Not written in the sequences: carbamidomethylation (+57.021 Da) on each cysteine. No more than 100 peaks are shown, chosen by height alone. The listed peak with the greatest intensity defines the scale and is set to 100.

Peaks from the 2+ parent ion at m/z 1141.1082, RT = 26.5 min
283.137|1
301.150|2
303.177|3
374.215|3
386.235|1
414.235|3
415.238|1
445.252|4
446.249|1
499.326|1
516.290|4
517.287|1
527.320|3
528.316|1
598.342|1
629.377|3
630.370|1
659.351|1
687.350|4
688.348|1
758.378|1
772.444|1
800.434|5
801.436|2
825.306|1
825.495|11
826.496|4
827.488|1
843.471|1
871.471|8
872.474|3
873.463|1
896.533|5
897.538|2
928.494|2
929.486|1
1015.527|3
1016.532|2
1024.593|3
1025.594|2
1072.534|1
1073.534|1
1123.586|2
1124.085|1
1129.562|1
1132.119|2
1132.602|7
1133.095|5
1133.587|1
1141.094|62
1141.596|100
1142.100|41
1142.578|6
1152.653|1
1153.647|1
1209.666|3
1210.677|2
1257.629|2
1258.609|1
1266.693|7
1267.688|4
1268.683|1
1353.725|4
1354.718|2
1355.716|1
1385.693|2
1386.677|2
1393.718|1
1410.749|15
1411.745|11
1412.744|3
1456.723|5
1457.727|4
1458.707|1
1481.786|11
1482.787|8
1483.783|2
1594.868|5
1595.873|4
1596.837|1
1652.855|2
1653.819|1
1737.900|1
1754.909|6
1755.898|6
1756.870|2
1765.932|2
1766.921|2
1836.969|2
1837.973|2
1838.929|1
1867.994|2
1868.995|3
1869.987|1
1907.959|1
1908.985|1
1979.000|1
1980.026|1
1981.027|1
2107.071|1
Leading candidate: GKDILCLAGSGGQQAPVLAAAGAR
Match confidence: 99%
Chemical formula: C96H165N31O31S | Explained intensity: 48% | Cleavages seen: 18 of 23 | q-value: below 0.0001 | Precursor neutral mass: 2280.202 Da | Residues the ladder does not order: G1-D3, P16-V17, G22-R24
Peak labels:
b3-18	283.137
b3	301.150
y3	303.177
y4	374.215
b4	414.235
b4 iso1	415.238
y5	445.252
a5	499.326
y6	516.290
b5	527.320
y7	629.377
a6	659.351
b6	687.350
b6 iso1	688.348
a7	772.444
b7	800.434
b7 iso1	801.436
y9	825.495
y9 iso1	826.496
b8	871.471
b8 iso1	872.474
y10	896.533
y10 iso1	897.538
b9	928.494
b10	1015.527
b10 iso1	1016.532
y11	1024.593
y11 iso1	1025.594
b12	1129.562
precursor-17^2+	1132.602
precursor-17^2+ iso1	1133.095
precursor-17^2+ iso2	1133.587
y12	1152.653
y12 iso1	1153.647
y13	1209.666
y13 iso1	1210.677
b13	1257.629
y14	1266.693
y14 iso1	1267.688
y14 iso2	1268.683
y15	1353.725
y15 iso1	1354.718
y15 iso2	1355.716
b14	1385.693
y16-17	1393.718
y16	1410.749
y16 iso1	1411.745
y16 iso2	1412.744
b15	1456.723
b15 iso1	1457.727
y17	1481.786
y17 iso1	1482.787
y17 iso2	1483.783
y18	1594.868
y18 iso1	1595.873
b17	1652.855
y19	1754.909
y19 iso1	1755.898
b18	1765.932
b18 iso1	1766.921
b19	1836.969
b19 iso1	1837.973
y20	1867.994
y20 iso1	1868.995
y20 iso2	1869.987

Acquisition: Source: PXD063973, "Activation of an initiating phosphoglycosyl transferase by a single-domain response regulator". The material is from Myxococcus xanthus DK 1622. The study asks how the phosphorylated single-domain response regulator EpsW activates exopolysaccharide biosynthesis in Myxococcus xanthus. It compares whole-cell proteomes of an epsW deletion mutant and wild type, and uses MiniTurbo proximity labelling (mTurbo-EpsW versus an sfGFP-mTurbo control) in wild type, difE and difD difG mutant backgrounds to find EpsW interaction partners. Experimental condition: strain: DK1622 background; material: cells. The sample was digested using trypsin. Run on Orbitrap Exploris 480, fragmented with HCD.